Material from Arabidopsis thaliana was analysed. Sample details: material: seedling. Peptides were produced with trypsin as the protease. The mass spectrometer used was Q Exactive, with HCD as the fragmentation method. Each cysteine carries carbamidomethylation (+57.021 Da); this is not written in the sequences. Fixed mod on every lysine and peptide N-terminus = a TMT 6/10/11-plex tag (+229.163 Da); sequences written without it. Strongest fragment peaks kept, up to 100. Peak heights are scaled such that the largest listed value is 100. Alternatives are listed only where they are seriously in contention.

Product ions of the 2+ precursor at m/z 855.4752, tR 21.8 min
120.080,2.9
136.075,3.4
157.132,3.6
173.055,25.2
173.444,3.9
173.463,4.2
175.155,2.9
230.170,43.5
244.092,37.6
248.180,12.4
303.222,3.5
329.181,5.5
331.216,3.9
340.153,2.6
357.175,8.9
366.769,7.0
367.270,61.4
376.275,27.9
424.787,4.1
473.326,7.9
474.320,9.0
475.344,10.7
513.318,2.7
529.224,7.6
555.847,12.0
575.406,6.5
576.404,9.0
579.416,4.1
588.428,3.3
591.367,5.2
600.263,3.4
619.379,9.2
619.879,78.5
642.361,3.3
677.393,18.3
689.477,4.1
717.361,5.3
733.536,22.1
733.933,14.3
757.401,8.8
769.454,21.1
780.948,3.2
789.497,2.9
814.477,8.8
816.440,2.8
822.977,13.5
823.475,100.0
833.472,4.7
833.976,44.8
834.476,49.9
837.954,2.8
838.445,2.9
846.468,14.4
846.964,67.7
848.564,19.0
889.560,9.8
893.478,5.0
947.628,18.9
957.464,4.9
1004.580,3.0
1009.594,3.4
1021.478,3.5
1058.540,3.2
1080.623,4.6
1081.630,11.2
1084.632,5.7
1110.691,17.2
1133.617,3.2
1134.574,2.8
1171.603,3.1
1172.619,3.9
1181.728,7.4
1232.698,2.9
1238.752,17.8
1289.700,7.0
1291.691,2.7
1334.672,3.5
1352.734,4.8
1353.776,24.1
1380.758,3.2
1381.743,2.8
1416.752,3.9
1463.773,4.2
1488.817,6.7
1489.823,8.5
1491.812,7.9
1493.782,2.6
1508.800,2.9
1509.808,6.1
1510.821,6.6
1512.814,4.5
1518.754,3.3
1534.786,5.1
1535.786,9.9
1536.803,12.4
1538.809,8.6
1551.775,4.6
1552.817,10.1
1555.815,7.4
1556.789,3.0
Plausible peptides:
#1 TM(+15.99)VEDAETIVK (0.90)
Modified residues: oxidation on M2; Elemental formula: C68[13C]8H130N14[15N]2O25S; Backbone bonds with an ion: 9 of 10; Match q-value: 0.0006; Neutral mass: 1708.936 Da
Interpreted peaks:
precursor-CH4SO²⁺ 823.475
precursor-NH3²⁺ 846.964
intact tag 230.170
y1 376.275
precursor-H2O²⁺ 846.468
y2 475.344
y6 889.560
y4 689.477
b1 331.216
b7 1021.478
a1 303.222
b10 1334.672
y3 588.428
y8 1133.617
b9-CH4SO 1171.603
y7 1004.580
y9 1232.698